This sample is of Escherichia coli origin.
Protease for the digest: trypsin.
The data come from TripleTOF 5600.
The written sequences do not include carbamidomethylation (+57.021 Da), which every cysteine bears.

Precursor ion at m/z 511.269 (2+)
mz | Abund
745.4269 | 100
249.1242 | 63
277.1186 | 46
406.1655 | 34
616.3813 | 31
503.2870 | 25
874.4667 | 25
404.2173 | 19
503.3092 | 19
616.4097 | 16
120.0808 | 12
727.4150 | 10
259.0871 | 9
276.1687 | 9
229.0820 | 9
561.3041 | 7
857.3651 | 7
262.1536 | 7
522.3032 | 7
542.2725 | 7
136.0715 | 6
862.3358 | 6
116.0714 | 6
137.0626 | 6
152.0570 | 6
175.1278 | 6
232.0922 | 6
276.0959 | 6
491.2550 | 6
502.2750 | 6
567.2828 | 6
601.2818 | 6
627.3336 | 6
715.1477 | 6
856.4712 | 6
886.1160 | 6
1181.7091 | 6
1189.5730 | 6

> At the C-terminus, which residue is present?
R, that is, arginine.

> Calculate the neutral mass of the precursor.
That works out to 1020.523 Da: (m/z − 1.00728) × 2.

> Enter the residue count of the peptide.
8 residues long.

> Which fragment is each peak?
120.0808 F immonium | 249.1242 a2 | 276.1687 y2 | 277.1186 b2 | 404.2173 y3 | 406.1655 b3 | 502.2750 p-H2O++ | 503.2870 y4 | 616.3813 y5 | 727.4150 y6-H2O | 745.4269 y6 | 856.4712 y7-H2O | 874.4667 y7

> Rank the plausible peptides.
1. FEELVQTR | 99%

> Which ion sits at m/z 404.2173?
m/z 404.2173 is assigned as y3, that is, the last 3 residues (QTR), charge 1+.

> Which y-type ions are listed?
y2, y3, y4, y5, y6 and y7.

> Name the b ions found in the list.
b2 and b3.

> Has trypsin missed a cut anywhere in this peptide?
The peptide contains none.